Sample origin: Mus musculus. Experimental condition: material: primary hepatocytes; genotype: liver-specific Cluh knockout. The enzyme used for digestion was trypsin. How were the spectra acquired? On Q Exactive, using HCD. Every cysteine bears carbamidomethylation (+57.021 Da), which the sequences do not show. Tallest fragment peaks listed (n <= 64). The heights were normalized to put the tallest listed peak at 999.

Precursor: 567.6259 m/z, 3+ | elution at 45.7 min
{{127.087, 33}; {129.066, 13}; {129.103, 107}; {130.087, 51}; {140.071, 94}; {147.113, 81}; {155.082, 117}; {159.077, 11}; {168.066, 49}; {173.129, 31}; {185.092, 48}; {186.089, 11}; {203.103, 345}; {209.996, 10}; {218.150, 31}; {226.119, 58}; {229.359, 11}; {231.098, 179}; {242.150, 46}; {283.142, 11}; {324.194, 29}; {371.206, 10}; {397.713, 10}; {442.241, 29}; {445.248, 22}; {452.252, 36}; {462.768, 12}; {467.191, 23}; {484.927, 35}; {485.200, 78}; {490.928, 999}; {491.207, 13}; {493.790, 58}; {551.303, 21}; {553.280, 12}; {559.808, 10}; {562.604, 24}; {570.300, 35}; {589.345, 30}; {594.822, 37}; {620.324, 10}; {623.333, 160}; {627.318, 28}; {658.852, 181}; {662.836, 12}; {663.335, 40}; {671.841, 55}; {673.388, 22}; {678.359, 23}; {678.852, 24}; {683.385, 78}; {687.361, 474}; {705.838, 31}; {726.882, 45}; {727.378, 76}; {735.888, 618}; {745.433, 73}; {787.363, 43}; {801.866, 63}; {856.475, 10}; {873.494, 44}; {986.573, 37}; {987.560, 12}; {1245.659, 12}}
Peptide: TEPGAGSDLQGVRTNAK, 99%
PTMs: none
Bond coverage: 12 of 16
Protein: Long-chain specific acyl-CoA dehydrogenase, mitochondrial (Acadl, P51174)
Protein's organism: Mus musculus
Neutral mass: 1699.856 Da
Cleavage: one end was not made by the enzyme
Residues whose order the peaks leave open: T1-E2, G11-V12, R13-N15
Annotated peaks:
mz,ion
147.113,y1
218.150,y2
589.345,y5
745.433,y7
873.494,y8
986.573,y9
493.790,y9++
551.303,y10++
594.822,y11++
1245.659,y12
623.333,y12++
658.852,y13++
687.361,y14++
735.888,y15++
490.928,y15+++
231.098,b2
129.103,y1-H2O
130.087,y1-NH3
678.359,y14-H2O++
678.852,y14-NH3++
726.882,y15-H2O++
727.378,y15-NH3++
203.103,a2
127.087,PG-CO internal
129.066,GA internal
155.082,PG internal
186.089,QG internal
226.119,PGA internal
242.150,LQ internal
283.142,PGAG internal
485.200,PGAGSD internal